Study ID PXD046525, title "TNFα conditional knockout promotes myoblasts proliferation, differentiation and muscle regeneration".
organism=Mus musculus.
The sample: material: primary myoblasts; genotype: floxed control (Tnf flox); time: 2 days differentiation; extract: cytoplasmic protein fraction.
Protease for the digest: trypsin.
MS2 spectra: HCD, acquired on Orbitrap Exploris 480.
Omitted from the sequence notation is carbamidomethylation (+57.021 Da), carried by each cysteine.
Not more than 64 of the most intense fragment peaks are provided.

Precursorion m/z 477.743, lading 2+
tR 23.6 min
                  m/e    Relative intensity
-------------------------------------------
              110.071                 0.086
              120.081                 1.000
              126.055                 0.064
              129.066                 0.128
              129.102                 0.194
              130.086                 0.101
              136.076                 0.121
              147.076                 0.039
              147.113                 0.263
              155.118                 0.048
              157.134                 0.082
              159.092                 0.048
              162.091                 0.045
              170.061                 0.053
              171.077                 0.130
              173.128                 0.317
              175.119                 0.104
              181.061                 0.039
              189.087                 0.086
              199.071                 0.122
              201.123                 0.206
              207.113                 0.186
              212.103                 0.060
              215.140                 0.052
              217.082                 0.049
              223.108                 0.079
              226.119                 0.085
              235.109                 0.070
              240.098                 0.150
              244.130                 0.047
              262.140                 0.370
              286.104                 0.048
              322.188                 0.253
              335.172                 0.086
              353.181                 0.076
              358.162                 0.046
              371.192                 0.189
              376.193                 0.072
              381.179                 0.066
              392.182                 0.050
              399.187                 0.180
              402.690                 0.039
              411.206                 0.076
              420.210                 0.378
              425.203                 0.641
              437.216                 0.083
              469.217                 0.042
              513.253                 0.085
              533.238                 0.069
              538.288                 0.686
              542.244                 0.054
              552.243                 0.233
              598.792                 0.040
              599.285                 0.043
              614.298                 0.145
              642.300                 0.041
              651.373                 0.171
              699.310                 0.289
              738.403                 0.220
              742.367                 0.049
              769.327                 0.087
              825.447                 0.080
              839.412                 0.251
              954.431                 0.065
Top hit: ESSLLYDK - almost certain, 99%
PTMs: none | Chemical formula: C42H67N9O16 | Calculated mass: 953.4706 Da | Cleavages seen: 6 of 7 | Precursor neutral mass: 953.471 Da | Stretches of unproven order: E1-S2
Identified fragments: 538.288 = y4, 425.203 = y3, 262.140 = y2, 147.113 = y1, 738.403 = y6, 129.102 = y1-H2O, 399.187 = b4-H2O, 651.373 = y5, 199.071 = b2-H2O, 136.076 = Y immonium, 130.086 = y1-NH3, 189.087 = a2, 392.182 = int. LYD, 217.082 = b2, 286.104 = b3-H2O, 244.130 = y2-H2O